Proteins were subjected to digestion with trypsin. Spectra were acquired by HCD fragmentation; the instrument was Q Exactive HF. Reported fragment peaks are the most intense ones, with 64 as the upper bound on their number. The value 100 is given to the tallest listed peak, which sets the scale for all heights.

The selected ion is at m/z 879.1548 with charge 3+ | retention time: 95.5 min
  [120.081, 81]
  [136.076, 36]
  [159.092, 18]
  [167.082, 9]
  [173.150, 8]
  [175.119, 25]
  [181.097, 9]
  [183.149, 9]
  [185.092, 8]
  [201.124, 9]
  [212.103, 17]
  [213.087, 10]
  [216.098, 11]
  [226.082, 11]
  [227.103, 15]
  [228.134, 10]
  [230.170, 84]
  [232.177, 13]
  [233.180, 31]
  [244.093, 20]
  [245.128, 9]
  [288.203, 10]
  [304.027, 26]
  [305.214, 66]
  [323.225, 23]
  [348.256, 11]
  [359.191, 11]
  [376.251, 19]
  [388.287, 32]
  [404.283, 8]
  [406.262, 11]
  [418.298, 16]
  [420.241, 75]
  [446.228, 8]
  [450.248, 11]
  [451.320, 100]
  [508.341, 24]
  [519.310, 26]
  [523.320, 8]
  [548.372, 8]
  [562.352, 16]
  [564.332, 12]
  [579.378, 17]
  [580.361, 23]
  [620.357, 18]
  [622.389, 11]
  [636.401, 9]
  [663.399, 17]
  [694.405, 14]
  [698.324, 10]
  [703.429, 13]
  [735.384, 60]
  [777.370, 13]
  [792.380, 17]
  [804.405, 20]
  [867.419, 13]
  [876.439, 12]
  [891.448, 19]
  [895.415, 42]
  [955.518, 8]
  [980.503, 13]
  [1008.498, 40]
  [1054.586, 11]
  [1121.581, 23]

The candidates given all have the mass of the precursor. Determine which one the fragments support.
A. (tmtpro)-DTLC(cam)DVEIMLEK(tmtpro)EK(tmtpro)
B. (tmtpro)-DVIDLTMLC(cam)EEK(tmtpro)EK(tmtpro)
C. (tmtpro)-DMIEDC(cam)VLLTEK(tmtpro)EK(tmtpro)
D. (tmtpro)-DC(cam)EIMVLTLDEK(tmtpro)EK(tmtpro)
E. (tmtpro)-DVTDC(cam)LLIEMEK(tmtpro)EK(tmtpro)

E = (tmtpro)-DVTDC(cam)LLIEMEK(tmtpro)EK(tmtpro).

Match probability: 99%
Peak assignments: y1 451.320 | y2 580.361 | b1 420.241 | b2 519.310 | b3 620.357 | b4 735.384 | b5 895.415 | b6 1008.498 | b7 1121.581 | y2-H2O 562.352 | a5 867.419 | a6 980.503 | intact tag 305.214